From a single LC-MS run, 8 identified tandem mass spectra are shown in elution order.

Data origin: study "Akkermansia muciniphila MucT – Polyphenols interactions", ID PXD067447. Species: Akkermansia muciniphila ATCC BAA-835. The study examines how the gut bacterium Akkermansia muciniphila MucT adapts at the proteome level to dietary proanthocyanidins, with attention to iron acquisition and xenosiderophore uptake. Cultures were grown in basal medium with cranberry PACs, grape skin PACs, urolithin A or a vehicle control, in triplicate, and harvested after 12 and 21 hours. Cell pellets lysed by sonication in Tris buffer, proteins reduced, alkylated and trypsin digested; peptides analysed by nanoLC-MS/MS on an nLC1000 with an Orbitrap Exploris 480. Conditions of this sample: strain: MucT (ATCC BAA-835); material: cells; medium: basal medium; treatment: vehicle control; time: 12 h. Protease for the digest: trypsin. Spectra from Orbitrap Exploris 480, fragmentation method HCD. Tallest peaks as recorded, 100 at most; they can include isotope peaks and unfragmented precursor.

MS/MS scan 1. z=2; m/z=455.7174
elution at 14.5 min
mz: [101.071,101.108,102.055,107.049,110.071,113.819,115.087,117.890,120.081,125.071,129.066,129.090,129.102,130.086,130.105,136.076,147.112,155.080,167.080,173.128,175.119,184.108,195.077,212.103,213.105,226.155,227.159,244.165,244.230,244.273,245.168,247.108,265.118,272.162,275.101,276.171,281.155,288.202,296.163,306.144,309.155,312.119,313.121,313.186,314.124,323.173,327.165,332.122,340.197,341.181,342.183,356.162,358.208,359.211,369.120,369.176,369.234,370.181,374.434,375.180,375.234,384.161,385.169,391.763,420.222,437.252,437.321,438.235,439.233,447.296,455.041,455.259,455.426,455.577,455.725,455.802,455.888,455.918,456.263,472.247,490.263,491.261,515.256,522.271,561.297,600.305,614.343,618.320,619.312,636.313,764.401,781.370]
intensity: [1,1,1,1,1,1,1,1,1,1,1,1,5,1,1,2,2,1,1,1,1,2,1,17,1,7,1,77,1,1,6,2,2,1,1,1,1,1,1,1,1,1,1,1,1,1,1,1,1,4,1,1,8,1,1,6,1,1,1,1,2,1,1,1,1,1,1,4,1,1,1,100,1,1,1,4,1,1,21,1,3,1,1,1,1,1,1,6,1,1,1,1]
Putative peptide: EYGADSLR, probability 0.99
Mods: none
Chemical formula: C38H59N11O15
Precursor error: +1.1 ppm
Cleavages seen: 7 of 7
Protein: Leucine--tRNA ligase (leuS, B2UM29)
Protein positions: 632-639
Organism: Akkermansia muciniphila
Annotated peaks: 175.12 -> y1 | 288.20 -> y2 | 375.23 -> y3 | 490.26 -> y4 | 561.30 -> y5 | 281.16 -> y5++ | 618.32 -> y6 | 781.37 -> y7 | 358.21 -> y3-NH3 | 472.25 -> y4-H2O | 600.31 -> y6-H2O | 275.10 -> b2-H2O | 332.12 -> b3-H2O | 102.06 -> a1 | 265.12 -> a2 | 136.08 -> Imm-Y | 359.21 -> y3-NH3 isotope

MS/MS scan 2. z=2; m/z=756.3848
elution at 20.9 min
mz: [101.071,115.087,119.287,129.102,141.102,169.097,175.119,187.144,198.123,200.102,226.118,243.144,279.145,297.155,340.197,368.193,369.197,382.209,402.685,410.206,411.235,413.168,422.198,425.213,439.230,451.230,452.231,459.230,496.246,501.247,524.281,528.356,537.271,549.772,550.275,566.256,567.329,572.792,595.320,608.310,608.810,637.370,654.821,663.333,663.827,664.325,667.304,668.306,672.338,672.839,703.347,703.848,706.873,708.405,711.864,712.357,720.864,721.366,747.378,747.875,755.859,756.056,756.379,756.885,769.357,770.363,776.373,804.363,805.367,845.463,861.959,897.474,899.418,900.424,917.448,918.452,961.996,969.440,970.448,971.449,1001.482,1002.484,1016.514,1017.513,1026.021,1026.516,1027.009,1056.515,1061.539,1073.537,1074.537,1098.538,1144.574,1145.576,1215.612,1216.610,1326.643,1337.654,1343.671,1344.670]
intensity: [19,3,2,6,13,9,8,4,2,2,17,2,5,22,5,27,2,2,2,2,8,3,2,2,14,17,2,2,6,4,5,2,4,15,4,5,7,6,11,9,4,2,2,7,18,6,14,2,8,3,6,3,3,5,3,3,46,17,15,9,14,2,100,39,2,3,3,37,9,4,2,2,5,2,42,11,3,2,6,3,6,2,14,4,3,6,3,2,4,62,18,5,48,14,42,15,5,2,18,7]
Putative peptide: APQAAGVIHTDFER, probability 0.99
Mods: none
Chemical formula: C66H102N20O21
Precursor error: +1.5 ppm
Cleavages seen: 12 of 13
Protein: Ribosome-binding ATPase YchF (ychF, B2UNH1)
Protein positions: 311-324
Organism: Akkermansia muciniphila
Annotated peaks: 175.12 -> y1 | 451.23 -> y3 | 566.26 -> y4 | 667.30 -> y5 | 804.36 -> y6 | 917.45 -> y7 | 459.23 -> y7++ | 1016.51 -> y8 | 1073.54 -> y9 | 537.27 -> y9++ | 1144.57 -> y10 | 572.79 -> y10++ | 1215.61 -> y11 | 608.31 -> y11++ | 1343.67 -> y12 | 672.34 -> y12++ | 720.86 -> y13++ | 169.10 -> b2 | 297.16 -> b3 | 368.19 -> b4 | 439.23 -> b5 | 595.32 -> b7 | 708.41 -> b8 | 845.46 -> b9 | 1061.54 -> b11 | 1337.65 -> b13 | 1056.52 -> y9-NH3 | 1326.64 -> y12-NH3 | 663.33 -> y12-H2O++ | 663.83 -> y12-NH3++ | 711.86 -> y13-H2O++ | 279.15 -> b3-H2O | 141.10 -> a2 | 340.20 -> a4 | 411.24 -> a5 | 567.33 -> a7 | 747.38 -> parent-H2O++ | 756.38 -> parent++ | 198.12 -> PQ-CO internal | 200.10 -> QA internal | 226.12 -> PQ internal | 425.21 -> PQAAG internal | 524.28 -> PQAAGV internal | 101.07 -> Imm-Q | 369.20 -> b4 isotope | 452.23 -> y3 isotope | 608.81 -> y11++ isotope | 664.33 -> y12-NH3++ isotope | 668.31 -> y5 isotope | 672.84 -> y12++ isotope | 721.37 -> y13++ isotope | 747.88 -> parent-H2O++ isotope | 756.89 -> parent++ isotope | 805.37 -> y6 isotope | 918.45 -> y7 isotope | 1017.51 -> y8 isotope | 1074.54 -> y9 isotope | 1145.58 -> y10 isotope | 1216.61 -> y11 isotope | 1344.67 -> y12 isotope

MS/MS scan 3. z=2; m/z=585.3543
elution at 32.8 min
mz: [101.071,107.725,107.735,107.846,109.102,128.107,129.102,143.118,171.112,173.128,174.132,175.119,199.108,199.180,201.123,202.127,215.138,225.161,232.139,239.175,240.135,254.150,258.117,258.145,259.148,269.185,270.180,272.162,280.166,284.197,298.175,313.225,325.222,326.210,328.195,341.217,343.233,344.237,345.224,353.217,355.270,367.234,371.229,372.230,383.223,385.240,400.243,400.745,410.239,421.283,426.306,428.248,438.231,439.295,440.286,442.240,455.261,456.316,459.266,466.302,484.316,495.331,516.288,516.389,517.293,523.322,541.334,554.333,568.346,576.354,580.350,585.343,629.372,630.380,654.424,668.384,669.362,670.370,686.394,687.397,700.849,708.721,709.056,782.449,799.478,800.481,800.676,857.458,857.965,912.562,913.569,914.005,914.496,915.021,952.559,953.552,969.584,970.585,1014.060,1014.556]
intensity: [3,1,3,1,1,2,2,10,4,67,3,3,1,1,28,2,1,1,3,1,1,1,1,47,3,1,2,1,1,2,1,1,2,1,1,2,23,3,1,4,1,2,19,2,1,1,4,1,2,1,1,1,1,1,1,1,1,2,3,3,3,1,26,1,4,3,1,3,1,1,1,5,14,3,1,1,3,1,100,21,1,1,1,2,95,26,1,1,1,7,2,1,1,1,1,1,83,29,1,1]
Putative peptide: TVGIIGLGNIGR, probability 0.99
Mods: none
Chemical formula: C51H92N16O15
Precursor error: +1.1 ppm
Cleavages seen: 10 of 11
Protein: D-3-phosphoglycerate dehydrogenase (Amuc_0705, B2UQ07)
Protein positions: 141-152
Organism: Akkermansia muciniphila
Annotated peaks: 175.12 -> y1 | 232.14 -> y2 | 345.22 -> y3 | 459.27 -> y4 | 516.29 -> y5 | 629.37 -> y6 | 686.39 -> y7 | 799.48 -> y8 | 400.24 -> y8++ | 912.56 -> y9 | 969.58 -> y10 | 201.12 -> b2 | 258.15 -> b3 | 371.23 -> b4 | 484.32 -> b5 | 541.33 -> b6 | 654.42 -> b7 | 328.20 -> y3-NH3 | 442.24 -> y4-NH3 | 669.36 -> y7-NH3 | 782.45 -> y8-NH3 | 952.56 -> y10-NH3 | 240.14 -> b3-H2O | 353.22 -> b4-H2O | 466.30 -> b5-H2O | 523.32 -> b6-H2O | 173.13 -> a2 | 343.23 -> a4 | 456.32 -> a5 | 576.35 -> parent-H2O++ | 143.12 -> GI-CO internal | 171.11 -> GI internal | 270.18 -> VGI internal | 284.20 -> GII internal | 341.22 -> GIIG internal | 174.13 -> a2 isotope | 202.13 -> b2 isotope | 259.15 -> b3 isotope | 344.24 -> a4 isotope | 372.23 -> b4 isotope | 400.75 -> y8++ isotope | 517.29 -> y5 isotope | 630.38 -> y6 isotope | 670.37 -> y7-NH3 isotope | 687.40 -> y7 isotope | 800.48 -> y8 isotope | 913.57 -> y9 isotope | 970.59 -> y10 isotope

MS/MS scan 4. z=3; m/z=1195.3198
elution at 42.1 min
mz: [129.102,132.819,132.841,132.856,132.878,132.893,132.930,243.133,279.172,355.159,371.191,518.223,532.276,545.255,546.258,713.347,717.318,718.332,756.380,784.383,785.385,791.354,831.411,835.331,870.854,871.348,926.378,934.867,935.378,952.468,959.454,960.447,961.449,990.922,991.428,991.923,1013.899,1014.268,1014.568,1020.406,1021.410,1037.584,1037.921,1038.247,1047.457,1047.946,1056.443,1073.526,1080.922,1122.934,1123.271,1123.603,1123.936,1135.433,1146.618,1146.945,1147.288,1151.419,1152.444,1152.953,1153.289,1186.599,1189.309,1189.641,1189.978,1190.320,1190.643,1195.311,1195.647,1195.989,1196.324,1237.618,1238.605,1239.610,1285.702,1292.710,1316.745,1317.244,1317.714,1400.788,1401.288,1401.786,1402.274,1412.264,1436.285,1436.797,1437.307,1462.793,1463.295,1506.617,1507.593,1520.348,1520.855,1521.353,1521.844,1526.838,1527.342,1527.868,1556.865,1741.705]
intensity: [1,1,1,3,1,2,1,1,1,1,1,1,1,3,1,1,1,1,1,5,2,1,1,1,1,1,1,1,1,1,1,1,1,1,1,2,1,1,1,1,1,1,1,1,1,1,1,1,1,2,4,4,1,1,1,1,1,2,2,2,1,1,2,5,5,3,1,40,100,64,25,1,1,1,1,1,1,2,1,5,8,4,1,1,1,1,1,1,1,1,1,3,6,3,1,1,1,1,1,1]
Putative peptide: KSEEAPAAPAPKPDDVVLLEQIRDILQKQADAK, probability 0.90
Mods: none
Chemical formula: C157H263N43O52
Precursor error: +3.3 ppm
Cleavages seen: 9 of 32
Protein: Large-conductance mechanosensitive channel (mscL, B2UQG9)
Protein positions: 105-137
Organism: Akkermansia muciniphila
Annotated peaks: 532.28 -> y5 | 1285.70 -> y11 | 1526.84 -> y13 | 1316.75 -> y23++ | 1400.79 -> y25++ | 1436.29 -> y26++ | 1520.35 -> y28++ | 1123.60 -> y31+++ | 545.26 -> b5 | 713.35 -> b7 | 784.38 -> b8 | 952.47 -> b10 | 1462.79 -> b27++ | 129.10 -> y1-H2O | 1146.62 -> y20-H2O++ | 1189.31 -> parent-H2O+++ | 1189.64 -> parent-NH3+++ | 1195.31 -> parent+++ | 371.19 -> LEQ internal | 546.26 -> b5 isotope | 785.39 -> b8 isotope | 1123.94 -> y31+++ isotope | 1189.98 -> parent-NH3+++ isotope | 1190.32 -> parent-NH3+++ 2nd isotope | 1195.65 -> parent+++ isotope | 1195.99 -> parent+++ 2nd isotope | 1196.32 -> parent+++ 3rd isotope | 1317.24 -> y23++ isotope | 1401.29 -> y25++ isotope | 1401.79 -> y25++ 2nd isotope | 1436.80 -> y26++ isotope | 1437.31 -> y26++ 2nd isotope | 1463.30 -> b27++ isotope | 1520.86 -> y28++ isotope | 1521.35 -> y28++ 2nd isotope | 1521.84 -> y28++ 3rd isotope

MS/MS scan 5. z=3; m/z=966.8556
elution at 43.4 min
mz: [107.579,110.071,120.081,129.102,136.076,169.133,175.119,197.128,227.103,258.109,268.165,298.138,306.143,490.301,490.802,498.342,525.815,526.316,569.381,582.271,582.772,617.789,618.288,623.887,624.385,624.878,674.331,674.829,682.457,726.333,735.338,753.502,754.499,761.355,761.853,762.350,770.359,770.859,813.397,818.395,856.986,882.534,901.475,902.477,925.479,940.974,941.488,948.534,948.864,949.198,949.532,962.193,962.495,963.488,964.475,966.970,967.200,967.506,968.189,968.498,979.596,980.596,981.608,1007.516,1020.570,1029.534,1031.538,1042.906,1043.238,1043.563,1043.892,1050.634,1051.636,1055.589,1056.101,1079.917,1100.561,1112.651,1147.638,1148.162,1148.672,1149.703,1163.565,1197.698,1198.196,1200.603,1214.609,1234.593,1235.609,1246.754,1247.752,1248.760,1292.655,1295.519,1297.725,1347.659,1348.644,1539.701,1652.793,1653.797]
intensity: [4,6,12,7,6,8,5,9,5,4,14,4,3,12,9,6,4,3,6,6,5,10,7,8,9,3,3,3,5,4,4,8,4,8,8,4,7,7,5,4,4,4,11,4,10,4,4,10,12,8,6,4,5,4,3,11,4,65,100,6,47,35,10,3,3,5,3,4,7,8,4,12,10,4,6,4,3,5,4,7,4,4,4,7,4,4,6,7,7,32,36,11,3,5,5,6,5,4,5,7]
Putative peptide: FGTPGNESLEHVEAALPVAPEALAPIIR, probability 0.99
Mods: none
Chemical formula: C131H208N34O40
Precursor error: +5.6 ppm
Cleavages seen: 12 of 27
Protein: SufBD protein (Amuc_0489, B2UNV7)
Protein positions: 45-72
Organism: Akkermansia muciniphila
Annotated peaks: 175.12 -> y1 | 498.34 -> y4 | 569.38 -> y5 | 682.46 -> y6 | 753.50 -> y7 | 882.53 -> y8 | 979.60 -> y9 | 490.30 -> y9++ | 1050.63 -> y10 | 525.82 -> y10++ | 1149.70 -> y11 | 1246.75 -> y12 | 623.89 -> y12++ | 306.14 -> b3 | 1539.70 -> b15 | 770.36 -> b15++ | 1652.79 -> b16 | 856.99 -> y17-NH3++ | 726.33 -> b14-NH3++ | 761.36 -> b15-H2O++ | 761.85 -> b15-NH3++ | 818.40 -> b16-NH3++ | 268.17 -> PVA internal | 298.14 -> APE internal | 110.07 -> Imm-H | 120.08 -> Imm-F | 490.80 -> y9++ isotope | 526.32 -> y10++ isotope | 624.39 -> y12++ isotope | 754.50 -> y7 isotope | 762.35 -> b15-NH3++ isotope | 770.86 -> b15++ isotope | 980.60 -> y9 isotope | 981.61 -> y9 2nd isotope | 1051.64 -> y10 isotope | 1247.75 -> y12 isotope | 1248.76 -> y12 2nd isotope | 1653.80 -> b16 isotope

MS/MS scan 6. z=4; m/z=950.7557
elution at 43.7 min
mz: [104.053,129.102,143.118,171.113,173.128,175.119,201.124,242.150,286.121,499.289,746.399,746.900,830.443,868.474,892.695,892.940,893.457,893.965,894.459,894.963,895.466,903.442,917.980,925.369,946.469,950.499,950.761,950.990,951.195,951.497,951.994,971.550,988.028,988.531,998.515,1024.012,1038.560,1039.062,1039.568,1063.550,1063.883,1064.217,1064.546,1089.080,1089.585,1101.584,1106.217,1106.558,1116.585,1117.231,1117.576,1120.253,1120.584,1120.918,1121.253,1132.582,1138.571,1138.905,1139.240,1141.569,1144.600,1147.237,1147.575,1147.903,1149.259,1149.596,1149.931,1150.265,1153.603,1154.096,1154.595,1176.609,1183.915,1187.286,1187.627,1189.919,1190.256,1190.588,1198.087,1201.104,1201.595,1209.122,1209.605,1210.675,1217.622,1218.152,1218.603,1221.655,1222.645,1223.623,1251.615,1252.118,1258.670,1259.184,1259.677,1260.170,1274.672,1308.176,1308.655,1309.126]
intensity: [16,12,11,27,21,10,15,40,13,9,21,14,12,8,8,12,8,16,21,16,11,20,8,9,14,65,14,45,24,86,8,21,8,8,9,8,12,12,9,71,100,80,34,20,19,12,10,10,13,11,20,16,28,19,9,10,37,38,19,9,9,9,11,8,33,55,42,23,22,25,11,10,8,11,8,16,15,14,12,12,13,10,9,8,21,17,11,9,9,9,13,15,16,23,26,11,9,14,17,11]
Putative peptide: VAALSGLPVTYILTHDSVAVGEDGPTHQPVETISGLR, probability 0.90
Mods: none
Chemical formula: C168H271N45O55
Precursor error: +3.8 ppm
Cleavages seen: 14 of 36
Protein: Transketolase (Amuc_0530, B2UNZ8)
Protein positions: 460-496
Organism: Akkermansia muciniphila
Annotated peaks: 175.12 -> y1 | 971.55 -> y9 | 746.40 -> y14++ | 946.47 -> y18++ | 1132.58 -> y22++ | 1201.10 -> y23++ | 1251.62 -> y24++ | 1308.18 -> y25++ | 1063.55 -> y30+++ | 1120.25 -> y32+++ | 1149.26 -> y33+++ | 171.11 -> b2 | 242.15 -> b3 | 499.29 -> b6 | 143.12 -> a2 | 746.90 -> y14++ isotope | 1063.88 -> y30+++ isotope | 1064.22 -> y30+++ 2nd isotope | 1064.55 -> y30+++ 3rd isotope | 1120.58 -> y32+++ isotope | 1120.92 -> y32+++ 2nd isotope | 1121.25 -> y32+++ 3rd isotope | 1149.60 -> y33+++ isotope | 1149.93 -> y33+++ 2nd isotope | 1150.27 -> y33+++ 3rd isotope | 1252.12 -> y24++ isotope

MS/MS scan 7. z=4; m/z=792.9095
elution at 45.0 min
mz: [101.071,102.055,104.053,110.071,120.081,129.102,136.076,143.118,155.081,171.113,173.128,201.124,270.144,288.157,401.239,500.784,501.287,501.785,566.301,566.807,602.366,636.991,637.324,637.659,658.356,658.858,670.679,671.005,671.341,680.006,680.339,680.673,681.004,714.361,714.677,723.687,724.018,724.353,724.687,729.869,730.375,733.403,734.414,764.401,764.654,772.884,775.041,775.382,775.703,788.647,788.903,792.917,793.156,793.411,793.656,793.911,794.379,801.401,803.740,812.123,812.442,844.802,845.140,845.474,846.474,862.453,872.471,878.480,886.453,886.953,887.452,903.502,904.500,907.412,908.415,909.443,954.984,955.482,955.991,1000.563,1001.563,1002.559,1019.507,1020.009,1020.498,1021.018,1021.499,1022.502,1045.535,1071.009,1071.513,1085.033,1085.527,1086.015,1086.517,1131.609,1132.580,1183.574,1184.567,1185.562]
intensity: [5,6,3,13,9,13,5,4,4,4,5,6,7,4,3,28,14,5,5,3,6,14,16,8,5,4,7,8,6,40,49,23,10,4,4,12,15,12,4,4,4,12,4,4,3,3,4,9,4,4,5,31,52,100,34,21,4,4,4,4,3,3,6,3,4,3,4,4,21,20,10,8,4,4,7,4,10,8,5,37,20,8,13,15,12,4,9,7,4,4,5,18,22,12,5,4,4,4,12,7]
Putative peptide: DIGLADFGRRELDIAEHEMPGLMAVREK, probability 0.90
Mods: none
Chemical formula: C136H222N40O43S2
Precursor error: +7.3 ppm
Cleavages seen: 9 of 27
Protein: Adenosylhomocysteinase (ahcY, B2UR10)
Protein positions: 12-39
Organism: Akkermansia muciniphila
Annotated peaks: 602.37 -> y5 | 733.40 -> y6 | 846.47 -> y7 | 903.50 -> y8 | 1000.56 -> y9 | 500.78 -> y9++ | 1131.61 -> y10 | 566.30 -> y10++ | 729.87 -> b13++ | 886.45 -> b16++ | 954.98 -> b17++ | 636.99 -> b17+++ | 1019.51 -> b18++ | 680.01 -> b18+++ | 1085.03 -> b19++ | 723.69 -> b19+++ | 775.04 -> b21+++ | 129.10 -> y1-H2O | 201.12 -> a2 | 788.65 -> parent-NH3++++ | 143.12 -> IG-CO internal | 155.08 -> PG internal | 171.11 -> IG internal | 102.06 -> Imm-E | 104.05 -> Imm-M | 110.07 -> Imm-H | 120.08 -> Imm-F | 501.29 -> y9++ isotope | 501.79 -> y9++ 2nd isotope | 566.81 -> y10++ isotope | 637.32 -> b17+++ isotope | 637.66 -> b17+++ 2nd isotope | 680.34 -> b18+++ isotope | 680.67 -> b18+++ 2nd isotope | 681.00 -> b18+++ 3rd isotope | 724.02 -> b19+++ isotope | 724.35 -> b19+++ 2nd isotope | 724.69 -> b19+++ 3rd isotope | 730.38 -> b13++ isotope | 734.41 -> y6 isotope | 775.38 -> b21+++ isotope | 788.90 -> parent-NH3++++ isotope | 886.95 -> b16++ isotope | 887.45 -> b16++ 2nd isotope | 904.50 -> y8 isotope | 955.48 -> b17++ isotope | 955.99 -> b17++ 2nd isotope | 1001.56 -> y9 isotope | 1002.56 -> y9 2nd isotope | 1020.01 -> b18++ isotope | 1085.53 -> b19++ isotope

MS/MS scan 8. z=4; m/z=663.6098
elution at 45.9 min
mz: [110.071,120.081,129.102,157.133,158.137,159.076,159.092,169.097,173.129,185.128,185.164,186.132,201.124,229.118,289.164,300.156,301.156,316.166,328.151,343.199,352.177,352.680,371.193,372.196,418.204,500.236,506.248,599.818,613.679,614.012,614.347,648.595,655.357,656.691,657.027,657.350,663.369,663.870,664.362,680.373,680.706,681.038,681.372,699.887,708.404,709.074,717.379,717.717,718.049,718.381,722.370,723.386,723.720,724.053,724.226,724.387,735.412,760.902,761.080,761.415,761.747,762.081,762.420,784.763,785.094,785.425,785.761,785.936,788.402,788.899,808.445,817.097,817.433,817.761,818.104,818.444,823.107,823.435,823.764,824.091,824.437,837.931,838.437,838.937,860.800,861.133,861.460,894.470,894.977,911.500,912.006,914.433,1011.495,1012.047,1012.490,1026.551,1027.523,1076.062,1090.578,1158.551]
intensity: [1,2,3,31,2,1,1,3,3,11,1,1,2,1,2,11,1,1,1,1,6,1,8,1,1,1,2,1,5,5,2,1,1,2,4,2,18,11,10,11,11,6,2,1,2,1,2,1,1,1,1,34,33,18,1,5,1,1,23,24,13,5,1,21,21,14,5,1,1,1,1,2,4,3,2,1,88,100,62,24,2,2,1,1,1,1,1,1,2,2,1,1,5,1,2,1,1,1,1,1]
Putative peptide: AIDAIEAEGGRVAAALVLLDREEGGR, probability 0.90
Mods: none
Chemical formula: C112H191N35O39
Precursor error: +2.4 ppm
Cleavages seen: 13 of 25
Protein: Orotate phosphoribosyltransferase (pyrE, B2UPP1)
Protein positions: 142-167
Organism: Akkermansia muciniphila
Annotated peaks: 289.16 -> y3 | 418.20 -> y4 | 352.18 -> y6++ | 699.89 -> y13++ | 735.41 -> y14++ | 613.68 -> y18+++ | 656.69 -> y19+++ | 680.37 -> y20+++ | 723.39 -> y21+++ | 761.08 -> y22+++ | 784.76 -> y23+++ | 823.11 -> y24+++ | 860.80 -> y25+++ | 185.13 -> b2 | 300.16 -> b3 | 371.19 -> b4 | 914.43 -> y8-NH3 | 1026.55 -> y9-H2O | 1027.52 -> y9-NH3 | 655.36 -> y12-H2O++ | 911.50 -> y18-NH3++ | 1076.06 -> y21-NH3++ | 157.13 -> a2 | 343.20 -> a4 | 201.12 -> ID-CO internal | 229.12 -> ID internal | 158.14 -> a2 isotope | 186.13 -> b2 isotope | 301.16 -> b3 isotope | 352.68 -> y6++ isotope | 372.20 -> b4 isotope | 614.01 -> y18+++ isotope | 614.35 -> y18+++ 2nd isotope | 657.03 -> y19+++ isotope | 680.71 -> y20+++ isotope | 681.04 -> y20+++ 2nd isotope | 681.37 -> y20+++ 3rd isotope | 723.72 -> y21+++ isotope | 724.05 -> y21+++ 2nd isotope | 724.39 -> y21+++ 3rd isotope | 761.42 -> y22+++ isotope | 761.75 -> y22+++ 2nd isotope | 762.08 -> y22+++ 3rd isotope | 785.09 -> y23+++ isotope | 785.43 -> y23+++ 2nd isotope | 785.76 -> y23+++ 3rd isotope | 823.44 -> y24+++ isotope | 823.76 -> y24+++ 2nd isotope | 824.09 -> y24+++ 3rd isotope | 861.13 -> y25+++ isotope | 912.01 -> y18-NH3++ isotope